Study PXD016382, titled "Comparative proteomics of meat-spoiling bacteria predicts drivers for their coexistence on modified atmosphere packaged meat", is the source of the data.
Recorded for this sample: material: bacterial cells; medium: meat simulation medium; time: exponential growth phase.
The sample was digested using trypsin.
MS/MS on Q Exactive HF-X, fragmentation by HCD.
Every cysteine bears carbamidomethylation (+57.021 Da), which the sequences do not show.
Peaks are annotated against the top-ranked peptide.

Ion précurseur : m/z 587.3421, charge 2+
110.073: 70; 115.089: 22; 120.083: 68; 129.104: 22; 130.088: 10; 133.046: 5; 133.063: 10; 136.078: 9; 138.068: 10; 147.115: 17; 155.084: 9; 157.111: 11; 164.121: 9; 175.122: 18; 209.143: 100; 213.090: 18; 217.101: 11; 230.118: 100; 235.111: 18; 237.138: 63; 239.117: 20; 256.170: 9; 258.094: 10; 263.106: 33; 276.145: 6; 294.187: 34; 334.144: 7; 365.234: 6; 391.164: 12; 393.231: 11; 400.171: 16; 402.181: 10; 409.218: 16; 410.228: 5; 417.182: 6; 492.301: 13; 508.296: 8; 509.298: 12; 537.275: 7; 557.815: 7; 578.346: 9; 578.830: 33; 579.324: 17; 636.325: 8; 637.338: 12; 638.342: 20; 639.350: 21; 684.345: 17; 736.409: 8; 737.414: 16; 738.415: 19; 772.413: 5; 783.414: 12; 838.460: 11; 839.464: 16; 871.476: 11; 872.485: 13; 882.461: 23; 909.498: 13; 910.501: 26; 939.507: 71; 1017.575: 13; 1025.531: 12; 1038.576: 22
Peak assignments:
| m/z | ion |
|---|---|
| 175.122 | y1 |
| 237.138 | b2-NH3 |
| 578.830 | prec-NH3 2+ |
| 910.501 | b8-H2O |
| 1017.575 | y9 |
Call: RPMMLLVSAR
Confidence: low, 60%
Runners-up: none in contention
Observed mass: 1172.670 Da